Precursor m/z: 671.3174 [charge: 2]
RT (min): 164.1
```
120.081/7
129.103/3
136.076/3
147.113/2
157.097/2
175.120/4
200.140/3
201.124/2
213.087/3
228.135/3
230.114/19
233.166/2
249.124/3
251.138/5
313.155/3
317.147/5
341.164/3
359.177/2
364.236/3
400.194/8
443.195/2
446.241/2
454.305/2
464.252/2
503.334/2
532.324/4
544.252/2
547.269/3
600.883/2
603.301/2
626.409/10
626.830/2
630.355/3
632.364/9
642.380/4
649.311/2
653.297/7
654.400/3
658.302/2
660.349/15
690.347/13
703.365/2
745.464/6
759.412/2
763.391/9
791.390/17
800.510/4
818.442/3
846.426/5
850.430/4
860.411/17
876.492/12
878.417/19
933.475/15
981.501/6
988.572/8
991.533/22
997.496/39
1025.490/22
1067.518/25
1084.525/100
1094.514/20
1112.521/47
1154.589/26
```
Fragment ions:
y_2 +PN 230.114
y_3 +S 317.147
b_4 400.194
b_5 +F 547.269
b_6 +L 660.349
b_7 +M 791.390
b_8 +S 878.417
b_9 +F 1025.490
b_10 +S 1112.521
y_2-NH3 213.087
b_8-H2O 860.411
b_10-H2O 1094.514
a_7 763.391
a_8 850.430
a_9 997.496
a_10 1084.525
imm(F) 120.081
Proposed sequence: RAGDFLMSFSPN
Assignment confidence: firm, 99%
Modified residues: none | Calculated mass: 1340.6183 Da | Explained intensity: 58% | Cleavages seen: 7 of 11 | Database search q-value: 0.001 | Precursor neutral mass: 1340.620 Da | Order not shown by the fragments: R1-D4, P11-N12

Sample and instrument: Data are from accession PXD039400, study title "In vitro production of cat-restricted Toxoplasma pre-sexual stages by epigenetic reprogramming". Species listed for the study: Homo sapiens and Toxoplasma gondii RH. Experimental condition: strain: RH AP2XII-1 mAID / AP2XI-2 mAID; material: infected human foreskin fibroblast cells; genotype: AP2XII-1 and AP2XI-2 conditional double knockdown (auxin-inducible degron); treatment: indole-3-acetic acid (AP2 depletion); time: 48 h; medium: DMEM with 10% fetal bovine serum. The protease here was trypsin. Spectrometer: Q Exactive HF.